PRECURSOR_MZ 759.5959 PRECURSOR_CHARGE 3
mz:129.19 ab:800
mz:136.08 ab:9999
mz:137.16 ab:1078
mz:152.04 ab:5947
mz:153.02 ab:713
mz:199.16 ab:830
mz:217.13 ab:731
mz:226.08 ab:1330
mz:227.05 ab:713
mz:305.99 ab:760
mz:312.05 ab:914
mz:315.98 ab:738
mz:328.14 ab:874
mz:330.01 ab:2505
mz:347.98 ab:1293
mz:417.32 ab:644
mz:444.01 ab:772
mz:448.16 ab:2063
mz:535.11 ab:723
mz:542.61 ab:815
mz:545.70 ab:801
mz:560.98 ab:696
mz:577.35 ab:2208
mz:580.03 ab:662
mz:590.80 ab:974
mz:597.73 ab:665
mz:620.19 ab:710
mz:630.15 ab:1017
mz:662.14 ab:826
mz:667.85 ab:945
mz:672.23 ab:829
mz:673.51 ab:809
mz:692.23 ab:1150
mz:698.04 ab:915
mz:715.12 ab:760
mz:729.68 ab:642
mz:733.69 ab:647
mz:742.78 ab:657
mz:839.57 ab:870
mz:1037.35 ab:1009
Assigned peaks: no ion series assigned
ID: unknown

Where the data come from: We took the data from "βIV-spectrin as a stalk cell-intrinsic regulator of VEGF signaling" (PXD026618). In terms of species, the sample is from Mus musculus. Sample details: material: endothelial cells; extract: phosphopeptide enrichment, TiO2. The spectra were recorded on Orbitrap Fusion Lumos. Low-resolution MS/MS; allow 0.5 m/z on fragment masses.